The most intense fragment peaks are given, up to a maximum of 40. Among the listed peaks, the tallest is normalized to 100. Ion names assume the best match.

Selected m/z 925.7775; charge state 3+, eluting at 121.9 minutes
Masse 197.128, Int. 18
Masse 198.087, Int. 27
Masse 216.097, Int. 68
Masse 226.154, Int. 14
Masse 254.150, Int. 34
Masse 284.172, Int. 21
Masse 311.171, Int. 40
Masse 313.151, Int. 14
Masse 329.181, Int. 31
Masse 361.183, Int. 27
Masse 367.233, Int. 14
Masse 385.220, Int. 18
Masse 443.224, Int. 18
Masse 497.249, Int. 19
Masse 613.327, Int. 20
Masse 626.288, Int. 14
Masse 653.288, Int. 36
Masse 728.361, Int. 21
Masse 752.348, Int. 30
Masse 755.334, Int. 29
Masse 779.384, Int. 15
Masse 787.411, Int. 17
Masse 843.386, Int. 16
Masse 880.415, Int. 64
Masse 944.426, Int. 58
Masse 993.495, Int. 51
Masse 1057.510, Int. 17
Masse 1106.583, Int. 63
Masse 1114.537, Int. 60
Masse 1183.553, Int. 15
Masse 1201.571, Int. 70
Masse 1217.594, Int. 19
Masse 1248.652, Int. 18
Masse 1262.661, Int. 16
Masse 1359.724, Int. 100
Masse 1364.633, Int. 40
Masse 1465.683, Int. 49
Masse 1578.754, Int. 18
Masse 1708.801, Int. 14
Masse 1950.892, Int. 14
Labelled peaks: 197.128 (internal PV) | 198.087 (b2-H2O) | 216.097 (b2) | 284.172 (y2) | 311.171 (b3-H2O) | 329.181 (b3) | 385.220 (y3) | 443.224 (b4) | 497.249 (internal NPVW) | 613.327 (y5) | 626.288 (internal PVWNE) | 728.361 (y6) | 755.334 (internal PVWNEE) | 843.386 (y7) | 944.426 (y8) | 1057.510 (y9) | 1114.537 (y10) | 1183.553 (y11-H2O) | 1201.571 (y11) | 1364.633 (y12) | 1465.683 (y13) | 1578.754 (y14) | 1950.892 (y17)
Sequences that fit:
1. NTLNPVWNEELTYSGITDDDITHK, 99%
Elemental formula: C121H183N31O44
Theoretical neutral mass: 2774.3035 Da
Error: +2.6 ppm
Share of listed intensity explained: 56%
From protein: Double C2-like domain-containing protein alpha (Doc2a, Q7TNF0)
Organism: Mus musculus
Order taken from the database: N1-T2, P5-W7, N8-E10, D20-I21, H23-K24

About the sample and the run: The origin of the sample is Mus musculus. Cleavage enzyme: trypsin. Instrument: Q Exactive Plus (fragmentation by HCD).